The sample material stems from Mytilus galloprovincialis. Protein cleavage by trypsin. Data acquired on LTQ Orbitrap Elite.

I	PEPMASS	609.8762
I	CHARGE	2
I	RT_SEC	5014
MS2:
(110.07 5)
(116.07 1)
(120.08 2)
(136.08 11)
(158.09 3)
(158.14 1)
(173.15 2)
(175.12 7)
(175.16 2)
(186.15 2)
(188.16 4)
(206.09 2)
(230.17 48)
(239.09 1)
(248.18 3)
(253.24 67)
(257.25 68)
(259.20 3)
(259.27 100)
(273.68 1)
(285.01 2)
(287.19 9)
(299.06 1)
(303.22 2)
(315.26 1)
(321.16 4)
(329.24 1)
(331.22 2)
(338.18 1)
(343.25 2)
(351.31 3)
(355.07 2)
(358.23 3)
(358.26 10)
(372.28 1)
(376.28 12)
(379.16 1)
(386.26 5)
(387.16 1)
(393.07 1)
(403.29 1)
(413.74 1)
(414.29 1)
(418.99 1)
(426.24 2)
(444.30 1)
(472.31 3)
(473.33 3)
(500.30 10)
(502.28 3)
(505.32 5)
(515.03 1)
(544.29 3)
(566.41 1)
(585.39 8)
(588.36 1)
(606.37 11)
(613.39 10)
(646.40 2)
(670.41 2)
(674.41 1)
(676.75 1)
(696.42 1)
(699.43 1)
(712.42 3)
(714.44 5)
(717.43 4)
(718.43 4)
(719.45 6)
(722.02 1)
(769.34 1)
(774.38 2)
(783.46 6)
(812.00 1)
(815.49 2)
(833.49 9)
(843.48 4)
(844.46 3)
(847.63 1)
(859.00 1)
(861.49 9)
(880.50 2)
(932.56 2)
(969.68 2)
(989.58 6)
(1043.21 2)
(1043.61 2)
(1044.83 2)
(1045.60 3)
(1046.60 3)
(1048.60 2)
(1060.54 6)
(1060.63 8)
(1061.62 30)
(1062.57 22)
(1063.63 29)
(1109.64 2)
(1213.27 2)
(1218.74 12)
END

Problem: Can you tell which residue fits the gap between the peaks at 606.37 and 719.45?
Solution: The gap equals 113.08 and corresponds to leucine or isoleucine (L/I), which has a residue mass of 113.08.

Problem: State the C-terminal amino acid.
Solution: Lysine (K)

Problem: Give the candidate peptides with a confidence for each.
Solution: (tmt)-GVNLTEK(tmt)
Estimated confidence: 99%
Other contenders: none found

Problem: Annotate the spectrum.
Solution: 376.28 [y(1)]; 505.32 [y(2)]; 606.37 [y(3)]; 719.45 [y(4)]; 833.49 [y(5)]; 932.56 [y(6)]; 287.19 [b(1)]; 386.26 [b(2)]; 500.30 [b(3)]; 613.39 [b(4)]; 714.44 [b(5)]; 843.48 [b(6)]; 588.36 [y(3)-H2O]; 815.49 [y(5)-H2O]; 696.42 [b(5)-H2O]; 259.20 [a(1)]; 358.26 [a(2)]; 472.31 [a(3)]; 585.39 [a(4)]; 1218.74 [prec]; 230.17 [cleaved tag]